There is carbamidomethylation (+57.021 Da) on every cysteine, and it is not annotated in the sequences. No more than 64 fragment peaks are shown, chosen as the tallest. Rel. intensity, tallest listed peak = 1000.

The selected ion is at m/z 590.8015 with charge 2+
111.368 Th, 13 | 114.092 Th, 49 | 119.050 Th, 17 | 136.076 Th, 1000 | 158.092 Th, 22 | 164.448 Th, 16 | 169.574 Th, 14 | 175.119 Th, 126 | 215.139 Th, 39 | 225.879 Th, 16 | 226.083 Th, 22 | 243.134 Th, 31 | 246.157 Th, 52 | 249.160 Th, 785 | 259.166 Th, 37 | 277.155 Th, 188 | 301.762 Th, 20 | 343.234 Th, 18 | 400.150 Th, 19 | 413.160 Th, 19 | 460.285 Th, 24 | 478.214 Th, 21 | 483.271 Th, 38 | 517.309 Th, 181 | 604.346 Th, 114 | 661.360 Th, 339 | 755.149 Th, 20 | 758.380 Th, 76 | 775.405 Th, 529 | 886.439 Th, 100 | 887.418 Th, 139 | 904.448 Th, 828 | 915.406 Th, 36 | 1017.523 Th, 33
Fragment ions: 175.119 [y1], 246.157 [y2], 460.285 [y4], 517.309 [y5], 604.346 [y6], 661.360 [y7], 775.405 [y8], 904.448 [y9], 1017.523 [y10], 277.155 [b2], 158.092 [y1-NH3], 758.380 [y8-NH3], 886.439 [y9-H2O], 887.418 [y9-NH3], 249.160 [a2], 215.139 [TI internal], 243.134 [LE internal], 136.076 [imm. Y]
Interpretation: YLENGSGTIAR - almost certain, 99%
Molecular formula: C50H81N15O18; Theoretical neutral mass: 1179.5884 Da; Mass error: +0.0 ppm; Matched intensity: 92%; Bonds covered: 9 of 10; Protein match: Polymorphic outer membrane protein (ACA1_068630, L8HCK8); Order taken from the database: T8-I9

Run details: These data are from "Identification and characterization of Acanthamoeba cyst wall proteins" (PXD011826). Organism of origin: Acanthamoeba castellanii str. Neff. Proteomic identification of cyst wall proteins of Acanthamoeba castellanii from purified mature cyst walls. Biological replicates were digested in solution or in gel with trypsin or chymotrypsin and analysed by LC-MS/MS to identify lectin families. Sample details: strain: Neff; material: purified mature cyst walls. Digestion of the proteins employed trypsin.